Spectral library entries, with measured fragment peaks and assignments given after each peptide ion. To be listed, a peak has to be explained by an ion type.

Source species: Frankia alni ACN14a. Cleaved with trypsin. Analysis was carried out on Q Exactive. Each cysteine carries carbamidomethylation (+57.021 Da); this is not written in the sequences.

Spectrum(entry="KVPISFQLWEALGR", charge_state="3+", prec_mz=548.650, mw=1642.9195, peaks=[
    (120.081, 77, "imm. F"),
    (157.133, 11, "int. AL-CO"),
    (158.093, 9, "y1-NH3+"),
    (159.092, 84, "imm. W"),
    (175.119, 32, "y1+"),
    (185.129, 7, "int. AL"),
    (207.112, 11, "int. SF-CO"),
    (211.144, 17, "b2-NH3+"),
    (215.116, 9, "y2-NH3+"),
    (228.171, 11, "b2+"),
    (232.140, 26, "y2+"),
    (235.108, 9, "int. SF"),
    (276.134, 9, "int. FQ"),
    (298.176, 13, "int. PIS"),
    (345.225, 22, "y3+"),
    (357.682, 15, "y6-NH3++"),
    (363.167, 7, "int. SFQ"),
    (416.262, 64, "y4+"),
    (445.247, 9, "int. PISF"),
    (507.331, 11, "b5-H2O+"),
    (525.341, 18, "b5+"),
    (527.293, 14, "y5-H2O+"),
    (545.305, 100, "y5+"),
    (573.299, 23, "int. PISFQ"),
    (644.414, 11, "a6+"),
    (672.407, 10, "b6+"),
    (686.388, 11, "int. PISFQL"),
    (731.384, 85, "y6+"),
    (800.468, 23, "b7+"),
    (844.467, 36, "y7+"),
    (913.550, 15, "b8+"),
    (1206.630, 7, "y10+")
])
Confidence: 0.90

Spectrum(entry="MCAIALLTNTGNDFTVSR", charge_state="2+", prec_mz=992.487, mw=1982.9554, peaks=[
    (175.119, 14, "y1+"),
    (185.129, 6, "int. AI"),
    (232.075, 8, "int. CA"),
    (256.165, 8, "int. AIA"),
    (262.151, 14, "y2+"),
    (264.083, 4, "a2+"),
    (292.078, 33, "b2+"),
    (298.213, 5, "int. IAL"),
    (345.159, 18, "int. CAI"),
    (361.220, 7, "y3+"),
    (363.115, 77, "b3+"),
    (369.250, 6, "int. AIAL"),
    (416.196, 23, "int. CAIA"),
    (448.205, 10, "a4+"),
    (462.268, 9, "y4+"),
    (476.200, 17, "b4+"),
    (519.244, 7, "a5+"),
    (547.237, 25, "b5+"),
    (609.336, 33, "y5+"),
    (632.328, 8, "a6+"),
    (660.321, 18, "b6+"),
    (724.364, 5, "y6+"),
    (773.408, 4, "b7+"),
    (838.407, 6, "y7+"),
    (895.428, 24, "y8+"),
    (996.476, 23, "y9+"),
    (1093.495, 9, "y10-NH3+"),
    (1110.518, 43, "y10+"),
    (1193.562, 7, "y11-H2O+"),
    (1194.546, 14, "y11-NH3+"),
    (1211.566, 100, "y11+"),
    (1306.639, 8, "y12-H2O+"),
    (1307.627, 13, "y12-NH3+"),
    (1324.650, 77, "y12+"),
    (1419.720, 5, "y13-H2O+"),
    (1420.723, 8, "y13-H2O+ M+1"),
    (1437.735, 48, "y13+"),
    (1490.768, 6, "y14-H2O+"),
    (1491.750, 9, "y14-NH3+"),
    (1508.774, 53, "y14+"),
    (1621.855, 10, "y15+"),
    (1692.902, 8, "y16+")
])
Confidence: 0.99